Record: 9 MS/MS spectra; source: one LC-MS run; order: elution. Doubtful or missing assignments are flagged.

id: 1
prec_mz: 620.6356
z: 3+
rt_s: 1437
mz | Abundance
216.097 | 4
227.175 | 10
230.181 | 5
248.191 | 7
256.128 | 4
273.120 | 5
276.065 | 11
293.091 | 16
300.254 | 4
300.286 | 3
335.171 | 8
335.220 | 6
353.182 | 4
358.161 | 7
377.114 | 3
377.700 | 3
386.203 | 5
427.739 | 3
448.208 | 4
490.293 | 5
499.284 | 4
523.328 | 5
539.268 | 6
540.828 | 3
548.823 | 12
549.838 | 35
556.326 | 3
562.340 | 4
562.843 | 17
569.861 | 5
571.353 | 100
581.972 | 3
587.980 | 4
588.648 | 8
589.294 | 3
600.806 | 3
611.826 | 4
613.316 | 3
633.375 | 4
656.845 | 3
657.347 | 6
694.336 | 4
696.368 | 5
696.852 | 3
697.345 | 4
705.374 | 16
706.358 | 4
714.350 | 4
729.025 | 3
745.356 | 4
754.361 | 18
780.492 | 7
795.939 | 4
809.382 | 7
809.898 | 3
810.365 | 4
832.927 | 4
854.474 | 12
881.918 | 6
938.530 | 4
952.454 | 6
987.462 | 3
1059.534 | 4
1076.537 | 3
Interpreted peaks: {"335.220": "y3", "952.454": "y9", "754.361": "y15++", "881.918": "y18++", "353.182": "b4", "809.382": "b9", "854.474": "y9-H3PO4", "427.739": "y9-H3PO4++", "656.845": "y14-H3PO4++", "705.374": "y15-H3PO4++", "745.356": "y15-H2O++", "832.927": "y18-H3PO4++", "335.171": "b4-H2O", "714.350": "b16-H3PO4++", "587.980": "prec-H3PO4+++", "256.128": "int. GPT", "273.120": "int. GTN"}
Leading candidate: PGPTPSGTNVGSSGR(+6)S(ph)PSK(+4) 0.65 or PGPTPSGTNVGSS(ph)GR(+6)SPSK(+4) 0.10 or PGPTPSGTNVGS(ph)SGR(+6)SPSK(+4) 0.10
Too few site-determining ions to place the modification firmly.
Source protein: Protein transport protein Sec61 subunit beta (SEC61B, P60468)
Protein positions: 2-20
Neutral mass: 1858.885 Da

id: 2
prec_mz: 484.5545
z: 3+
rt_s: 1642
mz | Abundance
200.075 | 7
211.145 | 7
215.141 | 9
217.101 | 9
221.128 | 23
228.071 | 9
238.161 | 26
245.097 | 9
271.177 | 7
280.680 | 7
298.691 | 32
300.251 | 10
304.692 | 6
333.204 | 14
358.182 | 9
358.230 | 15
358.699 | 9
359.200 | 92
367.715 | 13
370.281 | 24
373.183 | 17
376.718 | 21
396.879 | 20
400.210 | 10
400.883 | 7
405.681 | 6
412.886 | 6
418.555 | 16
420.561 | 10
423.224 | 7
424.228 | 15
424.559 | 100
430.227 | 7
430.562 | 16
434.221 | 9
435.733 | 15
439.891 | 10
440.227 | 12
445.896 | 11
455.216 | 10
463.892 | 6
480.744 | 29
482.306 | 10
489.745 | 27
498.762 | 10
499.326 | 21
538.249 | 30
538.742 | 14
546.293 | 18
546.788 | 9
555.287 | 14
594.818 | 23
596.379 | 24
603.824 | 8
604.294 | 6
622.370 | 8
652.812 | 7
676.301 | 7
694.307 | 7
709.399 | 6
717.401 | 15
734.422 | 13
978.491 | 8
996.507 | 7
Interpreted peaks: {"238.161": "y2", "370.281": "y3", "499.326": "y4", "596.379": "y5", "298.691": "y5++", "604.294": "y10++", "652.812": "y11++", "245.097": "b2", "358.182": "b3", "482.306": "y4-NH3", "333.204": "y6-H3PO4++", "373.183": "y6-H2O++", "376.718": "y7-H3PO4++", "996.507": "y9-H3PO4", "498.762": "y9-H3PO4++", "538.742": "y9-H2O++", "603.824": "y11-H3PO4++", "423.224": "b4-CH4SO", "217.101": "a2", "455.216": "int. PIED"}
Leading candidate: M(ox)PIEDSS(ph)PEK(+4)GR(+6) 0.95 or M(ox)PIEDS(ph)SPEK(+4)GR(+6) 0.05
Too few site-determining ions to place the modification firmly.
Calculated mass: 1450.6408 Da
Source protein: Nuclear receptor corepressor 1 (NCOR1, O75376)
Protein positions: 1190-1201
Neutral mass: 1450.642 Da
Residues the ladder does not order: E4-S7, G11-R12

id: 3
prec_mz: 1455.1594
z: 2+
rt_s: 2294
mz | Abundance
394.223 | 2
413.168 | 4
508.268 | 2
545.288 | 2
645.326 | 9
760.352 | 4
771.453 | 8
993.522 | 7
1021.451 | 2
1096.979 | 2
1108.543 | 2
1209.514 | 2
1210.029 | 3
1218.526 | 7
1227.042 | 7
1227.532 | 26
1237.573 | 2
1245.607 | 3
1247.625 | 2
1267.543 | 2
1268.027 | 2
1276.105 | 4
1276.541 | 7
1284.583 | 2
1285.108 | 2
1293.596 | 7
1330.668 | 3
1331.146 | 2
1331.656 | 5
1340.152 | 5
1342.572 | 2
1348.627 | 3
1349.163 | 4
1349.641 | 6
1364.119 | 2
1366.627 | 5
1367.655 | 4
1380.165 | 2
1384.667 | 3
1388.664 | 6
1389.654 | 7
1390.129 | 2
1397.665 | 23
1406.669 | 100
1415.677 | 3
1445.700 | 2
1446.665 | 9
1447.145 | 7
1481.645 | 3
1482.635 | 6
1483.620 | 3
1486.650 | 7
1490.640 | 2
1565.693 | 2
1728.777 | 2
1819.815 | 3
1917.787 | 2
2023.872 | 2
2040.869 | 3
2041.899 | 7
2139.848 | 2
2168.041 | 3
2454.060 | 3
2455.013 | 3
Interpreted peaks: {"394.223": "y3", "508.268": "y4", "645.326": "y5", "760.352": "y6", "993.522": "y8", "1108.543": "y9", "1237.573": "y10", "1366.627": "y11", "1481.645": "y12", "771.453": "b7", "1247.625": "b11", "1388.664": "b23++", "1348.627": "y11-H2O", "2040.869": "y17-H3PO4", "1227.042": "y21-H3PO4++", "1349.641": "y23-H3PO4++", "1390.129": "y23-NH3++", "1330.668": "b12-H3PO4", "1445.700": "b13-H3PO4", "1446.665": "prec-NH3++", "413.168": "int. PGEE"}
Leading candidate: LLK(+4)PGEEPSEYT(ph)DEEDTK(+4)DHNK(+4)QD 0.60 or LLK(+4)PGEEPS(ph)EYTDEEDTK(+4)DHNK(+4)QD 0.40
Too few site-determining ions to place the modification firmly.
Source protein: Membrane-associated progesterone receptor component 2 (PGRMC2, O15173)
Protein positions: 200-223
Neutral mass: 2908.304 Da

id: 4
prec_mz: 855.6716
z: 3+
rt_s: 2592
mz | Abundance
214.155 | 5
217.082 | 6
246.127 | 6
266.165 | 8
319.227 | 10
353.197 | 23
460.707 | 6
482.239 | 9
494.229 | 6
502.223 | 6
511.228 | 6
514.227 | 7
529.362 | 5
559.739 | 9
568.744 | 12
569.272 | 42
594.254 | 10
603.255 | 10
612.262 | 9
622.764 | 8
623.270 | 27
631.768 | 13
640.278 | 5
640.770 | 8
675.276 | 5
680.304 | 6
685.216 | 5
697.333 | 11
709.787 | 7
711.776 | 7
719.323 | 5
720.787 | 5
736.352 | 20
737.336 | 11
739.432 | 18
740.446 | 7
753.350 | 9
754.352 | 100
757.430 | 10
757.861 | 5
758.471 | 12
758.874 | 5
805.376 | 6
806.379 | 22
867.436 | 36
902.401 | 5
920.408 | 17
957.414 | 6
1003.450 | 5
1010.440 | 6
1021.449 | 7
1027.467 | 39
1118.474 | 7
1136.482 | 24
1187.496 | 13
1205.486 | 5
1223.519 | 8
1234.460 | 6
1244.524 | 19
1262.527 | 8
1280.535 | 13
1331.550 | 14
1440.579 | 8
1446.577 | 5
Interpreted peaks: {"266.165": "y2", "353.197": "y3", "482.239": "y4", "569.272": "y5", "697.333": "y6", "754.352": "y7", "867.436": "y8", "1027.467": "y9", "1187.496": "y10", "594.254": "y10++", "1244.524": "y11", "622.764": "y11++", "1331.550": "y12", "1446.577": "y13", "494.229": "b4", "623.270": "b5", "736.352": "b6", "1234.460": "b10", "680.304": "y6-NH3", "1010.440": "y9-NH3", "719.323": "b6-NH3", "805.376": "b7-H3PO4", "920.408": "b8-H3PO4", "460.707": "b8-H3PO4++", "1021.449": "b9-H3PO4", "511.228": "b9-H3PO4++", "1136.482": "b10-H3PO4", "568.744": "b10-H3PO4++", "1223.519": "b11-H3PO4", "612.262": "b11-H3PO4++", "1280.535": "b12-H3PO4", "640.770": "b12-H3PO4++", "720.787": "b13-H3PO4++", "217.082": "int. SE"}
Leading candidate: ER(+6)DSELS(ph)DTDSGC(cam)C(cam)LGQSESDK(+4) 0.98
Calculated mass: 2563.9925 Da
Source protein: E3 ubiquitin-protein ligase UHRF1 (UHRF1, Q96T88)
Protein positions: 85-106
Neutral mass: 2563.993 Da
Residues the ladder does not order: E1-S4, S7-T9, D21-K22

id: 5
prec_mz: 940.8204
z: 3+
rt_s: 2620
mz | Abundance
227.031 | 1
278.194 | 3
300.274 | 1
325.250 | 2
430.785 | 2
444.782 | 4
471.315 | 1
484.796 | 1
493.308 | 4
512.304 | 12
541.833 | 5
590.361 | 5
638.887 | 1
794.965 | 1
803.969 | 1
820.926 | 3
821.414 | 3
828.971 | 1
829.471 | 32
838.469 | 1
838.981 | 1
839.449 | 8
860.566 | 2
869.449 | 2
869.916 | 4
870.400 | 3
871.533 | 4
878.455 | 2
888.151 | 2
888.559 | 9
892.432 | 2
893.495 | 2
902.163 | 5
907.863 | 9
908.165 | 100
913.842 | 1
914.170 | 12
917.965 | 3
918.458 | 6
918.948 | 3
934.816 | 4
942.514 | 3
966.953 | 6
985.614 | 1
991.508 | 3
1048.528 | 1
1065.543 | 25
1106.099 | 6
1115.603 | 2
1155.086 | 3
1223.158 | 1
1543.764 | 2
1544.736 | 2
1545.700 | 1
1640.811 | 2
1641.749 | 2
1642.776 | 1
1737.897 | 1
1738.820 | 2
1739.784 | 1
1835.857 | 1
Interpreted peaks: {"278.194": "y2", "512.304": "y4", "839.449": "y7", "1065.543": "y9", "1641.749": "y14", "1738.820": "y15", "1835.857": "y16", "966.953": "y17++", "325.250": "b2", "888.559": "b8", "444.782": "b8++", "985.614": "b9", "493.308": "b9++", "541.833": "b10++", "590.361": "b11++", "638.887": "b12++", "794.965": "b15++", "878.455": "b16++", "991.508": "b18++", "1155.086": "b21++", "1048.528": "y9-NH3", "1543.764": "y14-H3PO4", "1640.811": "y15-H3PO4", "871.533": "b8-NH3", "484.796": "b9-NH3++", "1737.897": "b16-H2O", "829.471": "b16-H3PO4++", "869.449": "b16-H2O++", "942.514": "b18-H3PO4++", "1106.099": "b21-H3PO4++", "1223.158": "b23-H3PO4++", "860.566": "a8", "908.165": "prec-H3PO4+++", "934.816": "prec-H2O+++"}
Leading candidate: R(+6)R(+6)PGAQPLPPPPPSQS(ph)PEPTEPHPR(+6) 0.90
Calculated mass: 2819.4366 Da
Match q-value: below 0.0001
Source protein: Methyl-CpG-binding domain protein 1 (MBD1, Q9UIS9)
Protein positions: 282-306
Neutral mass: 2819.439 Da
Residues the ladder does not order: P3-L8, P13-Q15, P17-E18, P19-E21, P22-H23, P24-R25

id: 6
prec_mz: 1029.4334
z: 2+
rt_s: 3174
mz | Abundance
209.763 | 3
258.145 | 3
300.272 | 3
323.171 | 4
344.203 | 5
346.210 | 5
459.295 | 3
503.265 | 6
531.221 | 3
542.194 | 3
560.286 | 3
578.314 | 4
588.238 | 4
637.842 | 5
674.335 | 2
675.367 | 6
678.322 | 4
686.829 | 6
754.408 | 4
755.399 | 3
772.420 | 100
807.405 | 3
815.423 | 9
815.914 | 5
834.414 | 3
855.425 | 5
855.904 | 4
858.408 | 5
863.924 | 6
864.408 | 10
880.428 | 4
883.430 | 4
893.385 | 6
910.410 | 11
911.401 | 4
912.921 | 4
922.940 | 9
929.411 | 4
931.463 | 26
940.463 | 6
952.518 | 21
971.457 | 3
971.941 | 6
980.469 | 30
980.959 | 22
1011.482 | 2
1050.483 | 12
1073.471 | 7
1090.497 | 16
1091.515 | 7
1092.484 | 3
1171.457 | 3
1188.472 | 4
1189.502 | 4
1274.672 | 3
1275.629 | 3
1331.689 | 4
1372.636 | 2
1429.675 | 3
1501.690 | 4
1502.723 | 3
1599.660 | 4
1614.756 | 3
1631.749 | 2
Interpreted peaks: {"344.203": "y2", "578.314": "y4", "675.367": "y5", "772.420": "y6", "1050.483": "y8", "686.829": "y11++", "1429.675": "y12", "864.408": "y15++", "755.399": "y6-NH3", "952.518": "y8-H3PO4", "1274.672": "y11-H3PO4", "637.842": "y11-H3PO4++", "678.322": "y11-NH3++", "1331.689": "y12-H3PO4", "815.423": "y15-H3PO4++", "531.221": "b5-H3PO4", "588.238": "b6-H3PO4", "910.410": "b9-H3PO4", "1188.472": "b11-H3PO4", "323.171": "int. PPQ"}
Leading candidate: YS(ph)PSNGPPQPT(ph)PPPHYR(+6) 0.99
Calculated mass: 2056.8541 Da
Source protein: Protein CBFA2T3 (CBFA2T3, O75081)
Protein positions: 327-343
Neutral mass: 2056.852 Da
Residues the ladder does not order: Y1-S2, P3-N5, P7-Q9, P10-T11, P14-H15, Y16-R17

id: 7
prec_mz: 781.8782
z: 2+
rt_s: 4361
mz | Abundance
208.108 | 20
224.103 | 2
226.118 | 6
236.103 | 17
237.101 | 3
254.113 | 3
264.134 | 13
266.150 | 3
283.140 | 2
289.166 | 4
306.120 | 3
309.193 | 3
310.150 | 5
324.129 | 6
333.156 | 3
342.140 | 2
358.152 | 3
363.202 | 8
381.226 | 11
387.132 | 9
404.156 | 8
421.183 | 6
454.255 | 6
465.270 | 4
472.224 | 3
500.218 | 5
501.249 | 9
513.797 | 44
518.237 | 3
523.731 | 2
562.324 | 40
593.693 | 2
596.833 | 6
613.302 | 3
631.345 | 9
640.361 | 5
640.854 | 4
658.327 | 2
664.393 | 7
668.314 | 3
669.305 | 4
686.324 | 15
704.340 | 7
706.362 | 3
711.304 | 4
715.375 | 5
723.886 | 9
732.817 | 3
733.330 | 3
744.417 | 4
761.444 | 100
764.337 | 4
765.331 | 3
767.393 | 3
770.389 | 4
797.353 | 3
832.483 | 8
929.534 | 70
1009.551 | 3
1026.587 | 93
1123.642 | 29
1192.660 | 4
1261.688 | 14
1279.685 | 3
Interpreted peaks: {"454.255": "y3", "664.393": "y5", "761.444": "y6", "832.483": "y7", "929.534": "y8", "465.270": "y8++", "1026.587": "y9", "513.797": "y9++", "1123.642": "y10", "562.324": "y10++", "744.417": "y6-NH3", "1192.660": "y11-H3PO4", "596.833": "y11-H3PO4++", "1279.685": "y12-H3PO4", "342.140": "b4-H3PO4", "704.340": "b8-H3PO4", "266.150": "int. PPA", "363.202": "int. PPPA"}
Leading candidate: GQSS(ph)PPPAPPIC(cam)LR(+6) 0.95
Calculated mass: 1561.7419 Da
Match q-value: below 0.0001
Source protein: WD repeat-containing protein 62 (WDR62, O43379)
Protein positions: 30-43
Neutral mass: 1561.742 Da
Residues the ladder does not order: G1-S4, P10-I11, C12-R14

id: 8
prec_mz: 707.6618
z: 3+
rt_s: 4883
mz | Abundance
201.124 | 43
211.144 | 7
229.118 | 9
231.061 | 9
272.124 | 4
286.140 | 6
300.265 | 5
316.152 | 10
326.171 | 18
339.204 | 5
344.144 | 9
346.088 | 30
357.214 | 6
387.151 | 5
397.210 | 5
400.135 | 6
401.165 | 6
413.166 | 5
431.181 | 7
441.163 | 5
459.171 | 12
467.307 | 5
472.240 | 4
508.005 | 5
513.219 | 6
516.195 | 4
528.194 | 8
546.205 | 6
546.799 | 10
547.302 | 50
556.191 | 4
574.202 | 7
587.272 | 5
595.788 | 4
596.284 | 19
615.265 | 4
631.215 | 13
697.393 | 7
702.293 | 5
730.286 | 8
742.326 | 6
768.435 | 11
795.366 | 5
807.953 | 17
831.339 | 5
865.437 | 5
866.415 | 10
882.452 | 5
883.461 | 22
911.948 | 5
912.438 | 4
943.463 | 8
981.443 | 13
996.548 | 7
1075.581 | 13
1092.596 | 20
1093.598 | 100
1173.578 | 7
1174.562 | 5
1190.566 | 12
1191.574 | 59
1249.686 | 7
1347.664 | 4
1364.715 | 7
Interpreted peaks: {"795.366": "y6", "866.415": "y7", "981.443": "y8", "1191.574": "y10", "596.284": "y10++", "1347.664": "y12", "201.124": "b2", "316.152": "b3", "431.181": "b4", "546.205": "b5", "831.339": "b8", "467.307": "y4-H3PO4", "697.393": "y6-H3PO4", "768.435": "y7-H3PO4", "883.461": "y8-H3PO4", "996.548": "y9-H3PO4", "1093.598": "y10-H3PO4", "1173.578": "y10-H2O", "1174.562": "y10-NH3", "547.302": "y10-H3PO4++", "1249.686": "y12-H3PO4", "1364.715": "y13-H3PO4", "911.948": "y17-H3PO4++", "413.166": "b4-H2O", "528.194": "b5-H2O", "211.144": "int. PL", "229.118": "int. LD", "231.061": "int. DD", "272.124": "int. DGV", "286.140": "int. LDG", "326.171": "int. PLD", "344.144": "int. LDD", "346.088": "int. DDD", "397.210": "int. PLDA", "401.165": "int. DLDG", "459.171": "int. LDDD"}
Leading candidate: SLDDDLDGVPLDATEDS(ph)K(+4)K(+4) 0.90 or SLDDDLDGVPLDAT(ph)EDSK(+4)K(+4) 0.05
Too few site-determining ions to place the modification firmly.
Calculated mass: 2119.9650 Da
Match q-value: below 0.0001
Source protein: U2 snRNP-associated SURP motif-containing protein (U2SURP, O15042)
Protein positions: 731-749
Neutral mass: 2119.964 Da
Residues the ladder does not order: S1-L2, L6-D7, P10-L11, T14-K19

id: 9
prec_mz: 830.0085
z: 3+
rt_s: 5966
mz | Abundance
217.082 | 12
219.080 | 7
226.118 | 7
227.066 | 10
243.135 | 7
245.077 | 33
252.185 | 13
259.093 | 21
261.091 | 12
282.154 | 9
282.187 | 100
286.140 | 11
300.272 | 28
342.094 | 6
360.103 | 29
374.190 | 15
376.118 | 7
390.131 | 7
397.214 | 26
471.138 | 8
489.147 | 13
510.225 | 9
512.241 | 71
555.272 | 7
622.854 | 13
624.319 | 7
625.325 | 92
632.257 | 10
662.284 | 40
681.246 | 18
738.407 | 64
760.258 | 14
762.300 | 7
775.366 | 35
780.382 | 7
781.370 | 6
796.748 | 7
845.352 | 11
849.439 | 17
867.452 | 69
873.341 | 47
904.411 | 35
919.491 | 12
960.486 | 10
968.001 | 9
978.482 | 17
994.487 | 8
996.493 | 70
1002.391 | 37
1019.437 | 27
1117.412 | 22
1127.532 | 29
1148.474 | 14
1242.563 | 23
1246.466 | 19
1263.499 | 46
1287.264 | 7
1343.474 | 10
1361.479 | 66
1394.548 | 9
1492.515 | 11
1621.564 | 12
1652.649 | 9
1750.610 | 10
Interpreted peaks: no ion series assigned
Leading candidate: no peptide assigned
Neutral mass: 2487.004 Da

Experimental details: Sample species: Homo sapiens. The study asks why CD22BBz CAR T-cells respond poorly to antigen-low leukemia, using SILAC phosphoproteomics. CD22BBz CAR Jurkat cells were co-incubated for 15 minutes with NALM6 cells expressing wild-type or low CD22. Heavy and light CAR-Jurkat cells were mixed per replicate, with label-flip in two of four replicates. Protease: trypsin. Measured on Q Exactive HF-X (HCD).